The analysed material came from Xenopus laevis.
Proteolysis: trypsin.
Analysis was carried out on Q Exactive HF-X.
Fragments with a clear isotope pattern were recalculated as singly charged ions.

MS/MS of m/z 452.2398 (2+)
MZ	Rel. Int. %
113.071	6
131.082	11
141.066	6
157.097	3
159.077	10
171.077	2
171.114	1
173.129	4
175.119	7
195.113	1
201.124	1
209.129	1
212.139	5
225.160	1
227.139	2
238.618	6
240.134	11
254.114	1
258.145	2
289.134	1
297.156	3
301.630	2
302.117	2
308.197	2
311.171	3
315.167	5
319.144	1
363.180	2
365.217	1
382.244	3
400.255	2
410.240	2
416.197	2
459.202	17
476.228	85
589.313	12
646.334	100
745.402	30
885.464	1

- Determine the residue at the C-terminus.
  R, arginine.

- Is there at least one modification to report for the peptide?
  Yes, record oxidation on P6.

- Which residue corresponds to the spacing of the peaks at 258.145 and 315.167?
  The gap is 57.022, which matches glycine (G), residue mass 57.021.

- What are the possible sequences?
  GTVGLP(+15.99)GMR (confidence 90%)

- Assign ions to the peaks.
  y6 646.334, y4 476.228, y7 745.402, y4-17 459.202, y5 589.313, b3-18 240.134, a2 131.082, b2 159.077, y1 175.119, y4^2 238.618, b2-18 141.066, b4 315.167, int TV-28 173.129, b4-18 297.156, int VG 157.097, b5-18 410.240, y3 363.180, int P(+15.99)GM 302.117, int P(+15.99)G 171.077, b3 258.145, int LP(+15.99) 227.139, int GL 171.114, int TV 201.124, y2-17 289.134